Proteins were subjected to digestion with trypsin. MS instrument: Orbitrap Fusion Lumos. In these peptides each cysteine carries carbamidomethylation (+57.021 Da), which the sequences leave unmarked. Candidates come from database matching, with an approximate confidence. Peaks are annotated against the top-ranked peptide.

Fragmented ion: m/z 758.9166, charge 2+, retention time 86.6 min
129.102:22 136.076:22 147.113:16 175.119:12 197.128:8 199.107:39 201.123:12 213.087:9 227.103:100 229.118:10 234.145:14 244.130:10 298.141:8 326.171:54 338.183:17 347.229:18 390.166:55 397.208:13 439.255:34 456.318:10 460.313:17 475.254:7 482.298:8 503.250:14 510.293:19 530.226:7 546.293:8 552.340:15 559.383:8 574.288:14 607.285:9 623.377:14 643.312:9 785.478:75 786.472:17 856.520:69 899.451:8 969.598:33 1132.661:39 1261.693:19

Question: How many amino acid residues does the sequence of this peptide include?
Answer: Its length is 14 residues.

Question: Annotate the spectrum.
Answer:
mz,ion
147.113,y1
234.145,y2
347.229,y3
460.313,y4
559.383,y5
785.478,y7
856.520,y8
969.598,y9
1132.661,y10
1261.693,y11
129.102,y1-H2O
530.226,b5-H2O
643.312,b6-H2O
298.141,internal-APE
326.171,internal-PEV
390.166,internal-PEY
397.208,internal-APEV
439.255,internal-PEVI
503.250,internal-PEYL
552.340,internal-PEVIL
574.288,internal-PEYLA
136.076,Y immonium

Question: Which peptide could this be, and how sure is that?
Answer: GTPEYLAPEVILSK (high, 99%)

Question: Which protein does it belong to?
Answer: Protein kinase domain-containing protein (g.16810, A0A1B6EMR9, Cuerna arida), residues 225 to 238.

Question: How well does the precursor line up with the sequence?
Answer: m/z calculated: 758.9165. Resulting error: +0.1 ppm.

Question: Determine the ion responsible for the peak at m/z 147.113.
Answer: m/z 147.113 is due to y1, that is, the last residue (K), charge 1+.

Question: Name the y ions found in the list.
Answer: y1, y2, y3, y4, y5, y7, y8, y9, y10 and y11.